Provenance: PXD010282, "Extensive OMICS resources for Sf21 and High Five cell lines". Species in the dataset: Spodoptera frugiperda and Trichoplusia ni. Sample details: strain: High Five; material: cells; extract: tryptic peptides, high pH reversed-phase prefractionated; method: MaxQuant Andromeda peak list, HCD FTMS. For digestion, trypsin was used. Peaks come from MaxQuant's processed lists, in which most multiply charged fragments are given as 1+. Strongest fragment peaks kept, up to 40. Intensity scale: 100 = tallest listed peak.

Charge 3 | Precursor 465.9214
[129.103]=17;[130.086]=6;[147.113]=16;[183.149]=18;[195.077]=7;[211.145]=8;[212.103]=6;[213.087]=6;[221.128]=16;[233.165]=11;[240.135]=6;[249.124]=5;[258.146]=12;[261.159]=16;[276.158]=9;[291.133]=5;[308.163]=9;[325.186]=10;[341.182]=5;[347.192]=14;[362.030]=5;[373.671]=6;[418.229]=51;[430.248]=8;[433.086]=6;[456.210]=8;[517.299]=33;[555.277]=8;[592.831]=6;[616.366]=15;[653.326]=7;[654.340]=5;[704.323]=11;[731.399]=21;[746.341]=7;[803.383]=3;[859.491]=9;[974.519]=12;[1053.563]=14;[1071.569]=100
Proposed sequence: NPLPDKDVVAAEK, probability 99%
Intensity explained: 80%
Precursor neutral mass: 1394.742 Da
Residues whose order the peaks leave open: N1-P2
Ions assigned: {"y(1)-18": 129.103, "y(1)-17": 130.086, "y(1)": 147.113, "int. PL-28": 183.149, "b(2)-17": 195.077, "int. PL": 211.145, "b(2)": 212.103, "int. PD": 213.087, "y(2)-18": 258.146, "y(2)": 276.158, "b(3)-17": 308.163, "b(3)": 325.186, "int. PDK": 341.182, "y(3)": 347.192, "y(4)": 418.229, "y(8)^2+": 430.248, "int. PDKD": 456.210, "y(5)": 517.299, "int. PDKDV": 555.277, "y(11)^2+": 592.831, "y(6)": 616.366, "y(7)": 731.399, "y(8)": 859.491, "y(9)": 974.519, "y(10)-18": 1053.563, "y(10)": 1071.569}